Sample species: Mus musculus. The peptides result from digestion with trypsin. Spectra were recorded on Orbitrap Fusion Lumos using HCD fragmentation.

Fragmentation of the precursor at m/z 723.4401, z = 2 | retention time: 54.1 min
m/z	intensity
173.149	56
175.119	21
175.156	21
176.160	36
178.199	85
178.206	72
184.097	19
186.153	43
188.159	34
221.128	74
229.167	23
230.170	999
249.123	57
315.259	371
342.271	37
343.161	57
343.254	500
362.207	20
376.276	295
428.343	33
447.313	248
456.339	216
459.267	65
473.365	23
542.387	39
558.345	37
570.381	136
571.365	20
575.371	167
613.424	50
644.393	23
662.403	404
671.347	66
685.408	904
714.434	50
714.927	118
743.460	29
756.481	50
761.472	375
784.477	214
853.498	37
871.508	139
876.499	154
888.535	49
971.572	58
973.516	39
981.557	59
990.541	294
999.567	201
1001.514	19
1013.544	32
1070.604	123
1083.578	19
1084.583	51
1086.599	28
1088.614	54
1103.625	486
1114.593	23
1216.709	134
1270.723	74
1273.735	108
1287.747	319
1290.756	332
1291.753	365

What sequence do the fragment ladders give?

Precursor at m/z 723.4401 and 2+, hence neutral mass 1444.866 Da.

y series read C-terminus first; origin at water plus a proton (19.018):
y1 376.276: +357.258 = K(+229.16)
y2 447.313: +71.037 = A
y3 575.371: +128.058 = Q
y4 662.403: +87.032 = S
y5 761.472: +99.069 = V
y6 876.499: +115.027 = D
y7 990.541: +114.042 = N
y8 1103.625: +113.084 = L/I
Difference between MH+ and the last y ion: 342.25 = L/I with the terminal +229.16

b series | from N-terminus | start H+ (1.007):
b1 343.254: +342.247 = L/I with the terminal +229.16
b2 456.339: +113.085 = L/I
b3 570.381: +114.042 = N
b4 685.408: +115.027 = D
b5 784.477: +99.069 = V
b6 871.508: +87.031 = S
b7 999.567: +128.059 = Q
b8 1070.604: +71.037 = A
From the end of the b ladder to the whole peptide (MH+, less water): 357.26 = K(+229.16)

The matched peptide reads [TMT6plex]-ILNDVSQAK[TMT6plex] and has a calculated mass of 1444.866 Da. The mass differences alone cannot distinguish L from I.

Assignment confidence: confident, 99%
Assignments: 230.170: cleaved tag | 315.259: a1 | 343.161: internal LND | 343.254: b1 | 376.276: y1 | 428.343: a2 | 447.313: y2 | 456.339: b2 | 542.387: a3 | 558.345: y3-NH3 | 570.381: b3 | 575.371: y3 | 644.393: y4-H2O | 662.403: y4 | 685.408: b4 | 714.434: p-H2O++ | 714.927: p-NH3++ | 743.460: y5-H2O | 756.481: a5 | 761.472: y5 | 784.477: b5 | 853.498: b6-H2O | 871.508: b6 | 876.499: y6 | 971.572: a7 | 973.516: y7-NH3 | 981.557: b7-H2O | 990.541: y7 | 999.567: b7 | 1070.604: b8 | 1086.599: y8-NH3 | 1103.625: y8